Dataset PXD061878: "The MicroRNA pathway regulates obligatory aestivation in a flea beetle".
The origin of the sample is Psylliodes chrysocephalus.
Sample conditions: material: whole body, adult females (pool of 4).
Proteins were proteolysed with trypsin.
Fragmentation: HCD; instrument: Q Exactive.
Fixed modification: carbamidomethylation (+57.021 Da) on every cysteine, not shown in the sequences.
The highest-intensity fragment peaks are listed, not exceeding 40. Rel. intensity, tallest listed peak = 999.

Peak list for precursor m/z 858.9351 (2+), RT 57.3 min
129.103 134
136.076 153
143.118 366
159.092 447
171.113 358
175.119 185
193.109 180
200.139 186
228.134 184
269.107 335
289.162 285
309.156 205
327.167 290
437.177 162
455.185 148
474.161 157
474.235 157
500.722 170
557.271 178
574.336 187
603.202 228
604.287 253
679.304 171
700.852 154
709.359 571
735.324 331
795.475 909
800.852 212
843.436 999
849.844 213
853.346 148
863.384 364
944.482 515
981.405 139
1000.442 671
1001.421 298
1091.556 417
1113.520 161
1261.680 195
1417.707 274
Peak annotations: 574.336: y5; 843.436: y8 +PGD; 944.482: y9 +T; 1091.556: y10 +F; 1417.707: y13 +PTQ; 709.359: y13^2; 171.113: b2 +GI; 129.103: y1-H2O; 200.139: y2-H2O; 700.852: y13-NH3^2; 143.118: a2; 309.156: PTQ-H2O internal; 327.167: PTQ internal; 474.235: PTQF internal; 159.092: Imm-W
First choice: GIEPTQFTPGDGWIAK - 90%
Molecular formula: C79H117N19O24; Monoisotopic mass: 1715.8519 Da; Matched intensity: 45%; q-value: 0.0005; From protein: Uncharacterized protein (PSYICH_LOCUS11331, A0A9P0CX47); Species: Psylliodes chrysocephalus; Order not shown by the fragments: G1-I2, P4-Q6, P9-D11, G12-K16